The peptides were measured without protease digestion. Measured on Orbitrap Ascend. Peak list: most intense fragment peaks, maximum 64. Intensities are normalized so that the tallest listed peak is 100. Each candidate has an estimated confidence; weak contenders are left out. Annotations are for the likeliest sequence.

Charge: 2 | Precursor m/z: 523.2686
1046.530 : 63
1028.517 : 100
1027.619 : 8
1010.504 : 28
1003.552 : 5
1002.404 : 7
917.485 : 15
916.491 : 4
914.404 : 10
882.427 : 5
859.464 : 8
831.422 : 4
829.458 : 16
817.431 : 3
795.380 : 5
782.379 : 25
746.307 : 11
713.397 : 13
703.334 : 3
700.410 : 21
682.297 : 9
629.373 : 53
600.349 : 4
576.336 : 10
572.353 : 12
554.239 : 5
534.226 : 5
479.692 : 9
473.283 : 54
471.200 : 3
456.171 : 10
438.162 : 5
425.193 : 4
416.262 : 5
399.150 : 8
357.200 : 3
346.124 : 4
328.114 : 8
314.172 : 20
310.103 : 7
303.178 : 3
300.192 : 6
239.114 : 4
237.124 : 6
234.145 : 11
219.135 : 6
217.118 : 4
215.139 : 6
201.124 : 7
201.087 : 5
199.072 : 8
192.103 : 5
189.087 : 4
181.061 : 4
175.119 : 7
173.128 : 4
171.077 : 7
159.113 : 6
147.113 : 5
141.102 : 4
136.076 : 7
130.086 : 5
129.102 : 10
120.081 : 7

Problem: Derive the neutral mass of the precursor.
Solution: First m/z − 1.00728, then × 2: 1044.523 Da.

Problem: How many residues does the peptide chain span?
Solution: It contains 10 residues.

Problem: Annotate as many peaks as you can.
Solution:
y1: 175.119
y2: 303.178
y3: 416.262
y4: 473.283
y5: 572.353
y6: 629.373
y7: 700.410
y8: 829.458
y9: 916.491
b3: 346.124
b2-H2O: 199.072
b3-H2O: 328.114
b4-H2O: 399.150
b5-H2O: 456.171
a2: 189.087

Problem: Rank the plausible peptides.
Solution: ESEAGVGLQR - 99%

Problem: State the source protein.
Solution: Apolipoprotein L6 (APOL6, Q9BWW8), residues 8 to 17.

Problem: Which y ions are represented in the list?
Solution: y1, y2, y3, y4, y5, y6, y7, y8 and y9.